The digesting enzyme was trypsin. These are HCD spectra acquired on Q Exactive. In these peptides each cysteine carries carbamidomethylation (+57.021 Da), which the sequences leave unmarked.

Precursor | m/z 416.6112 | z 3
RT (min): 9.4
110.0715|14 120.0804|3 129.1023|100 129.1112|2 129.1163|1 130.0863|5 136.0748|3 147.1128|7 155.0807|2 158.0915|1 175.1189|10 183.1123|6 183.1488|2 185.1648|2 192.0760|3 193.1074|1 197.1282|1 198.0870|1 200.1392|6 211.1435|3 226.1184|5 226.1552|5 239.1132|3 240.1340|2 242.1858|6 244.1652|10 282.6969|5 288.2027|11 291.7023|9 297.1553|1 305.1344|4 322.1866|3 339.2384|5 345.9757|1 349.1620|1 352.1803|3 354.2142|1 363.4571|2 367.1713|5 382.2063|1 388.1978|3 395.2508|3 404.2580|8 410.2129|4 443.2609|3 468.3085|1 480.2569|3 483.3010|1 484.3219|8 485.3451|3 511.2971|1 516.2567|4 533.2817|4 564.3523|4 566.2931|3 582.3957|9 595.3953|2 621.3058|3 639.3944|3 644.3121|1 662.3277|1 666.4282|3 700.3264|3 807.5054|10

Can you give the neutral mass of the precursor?
1246.812 Da; that is (m/z − 1.00728) times 3.

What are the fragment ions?
129.1023  y1-18
130.0863  y1-17
147.1128  y1
183.1123  b2-17
200.1392  b2
226.1184  int(PGA)
226.1552  y2-18
244.1652  y2
291.7023  y5^2
339.2384  int(LKP)
354.2142  int(KPGA)
404.2580  y8^2
468.3085  y9^2
485.3451  y4
564.3523  int(PGAPLK)
582.3957  y5
595.3953  b6
666.4282  b7
807.5054  y8

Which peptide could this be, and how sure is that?
AKLKPGAPLKPK
Match probability: 0.99

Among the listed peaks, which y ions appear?
y1, y2, y4, y5, y8 and y9.